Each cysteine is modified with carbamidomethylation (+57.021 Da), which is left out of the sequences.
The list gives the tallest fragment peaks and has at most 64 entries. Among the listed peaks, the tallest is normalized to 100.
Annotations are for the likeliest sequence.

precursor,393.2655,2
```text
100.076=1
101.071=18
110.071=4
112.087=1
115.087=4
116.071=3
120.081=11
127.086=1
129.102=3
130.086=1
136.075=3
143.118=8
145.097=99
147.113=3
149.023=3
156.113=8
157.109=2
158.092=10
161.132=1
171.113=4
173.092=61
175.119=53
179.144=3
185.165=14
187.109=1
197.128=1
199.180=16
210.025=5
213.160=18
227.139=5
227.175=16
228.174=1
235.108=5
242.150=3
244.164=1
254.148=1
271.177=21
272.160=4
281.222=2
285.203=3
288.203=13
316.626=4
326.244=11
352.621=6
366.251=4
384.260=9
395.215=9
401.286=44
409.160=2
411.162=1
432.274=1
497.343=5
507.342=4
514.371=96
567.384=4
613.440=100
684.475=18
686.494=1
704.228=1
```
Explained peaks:
112.09	R-NH3 immonium
143.12	internal AV-CO
145.10	a2+
157.11	y1-H2O+
158.09	y1-NH3+
171.11	internal AV
173.09	b2+
175.12	y1+
185.17	internal VL-CO
199.18	internal LL-CO
213.16	internal VL
227.18	internal LL
244.16	a3+
254.15	b3-H2O+
271.18	y2-NH3+
272.16	b3+
288.20	y2+
326.24	internal VLL
384.26	parent-H2O++
401.29	y3+
497.34	y4-NH3+
514.37	y4+
613.44	y5+
684.48	y6+
Proposed peptides:
1. TAVLLLR (0.99)
PTMs: none
Theoretical neutral mass: 784.5171 Da
Measured neutral mass: 784.516 Da
Specificity: one end was not made by the enzyme

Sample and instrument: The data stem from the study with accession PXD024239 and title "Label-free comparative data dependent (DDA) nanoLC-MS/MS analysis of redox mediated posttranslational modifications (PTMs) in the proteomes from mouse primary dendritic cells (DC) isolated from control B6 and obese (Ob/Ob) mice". Taxon: Mus musculus. Digestion: trypsin. Source instrument: Q Exactive HF.